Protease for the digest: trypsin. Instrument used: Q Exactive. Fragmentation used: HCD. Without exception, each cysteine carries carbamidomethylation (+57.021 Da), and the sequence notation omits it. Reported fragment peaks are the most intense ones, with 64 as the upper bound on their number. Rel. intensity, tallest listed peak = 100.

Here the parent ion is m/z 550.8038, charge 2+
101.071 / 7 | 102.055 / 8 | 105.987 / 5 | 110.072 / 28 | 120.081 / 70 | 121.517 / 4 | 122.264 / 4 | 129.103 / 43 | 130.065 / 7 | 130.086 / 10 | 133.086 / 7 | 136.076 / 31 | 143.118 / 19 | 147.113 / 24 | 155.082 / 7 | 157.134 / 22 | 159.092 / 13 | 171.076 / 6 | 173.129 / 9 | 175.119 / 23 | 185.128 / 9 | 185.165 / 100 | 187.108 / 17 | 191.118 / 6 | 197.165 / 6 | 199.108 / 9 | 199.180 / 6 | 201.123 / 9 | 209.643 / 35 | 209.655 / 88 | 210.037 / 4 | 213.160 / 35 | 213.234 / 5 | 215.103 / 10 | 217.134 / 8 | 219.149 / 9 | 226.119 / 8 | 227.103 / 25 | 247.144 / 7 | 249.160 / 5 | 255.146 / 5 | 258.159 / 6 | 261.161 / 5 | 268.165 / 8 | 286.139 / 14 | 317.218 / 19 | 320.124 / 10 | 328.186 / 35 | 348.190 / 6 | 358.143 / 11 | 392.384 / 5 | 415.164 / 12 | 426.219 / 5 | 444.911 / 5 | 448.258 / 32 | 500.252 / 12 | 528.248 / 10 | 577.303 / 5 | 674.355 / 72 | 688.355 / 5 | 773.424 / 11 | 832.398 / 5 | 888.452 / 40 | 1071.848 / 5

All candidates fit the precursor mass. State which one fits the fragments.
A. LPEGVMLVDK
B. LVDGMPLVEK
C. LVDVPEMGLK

Candidate C.

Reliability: very high, 99%
Fragment ions: 147.113 is y1, 317.218 is y3, 448.258 is y4, 577.303 is y5, 674.355 is y6, 773.424 is y7, 888.452 is y8, 213.160 is b2, 328.186 is b3, 129.103 is y1-H2O, 130.086 is y1-NH3, 185.165 is a2, 358.143 is PEM internal, 415.164 is PEMG internal, 528.248 is PEMGL internal, 102.055 is imm. E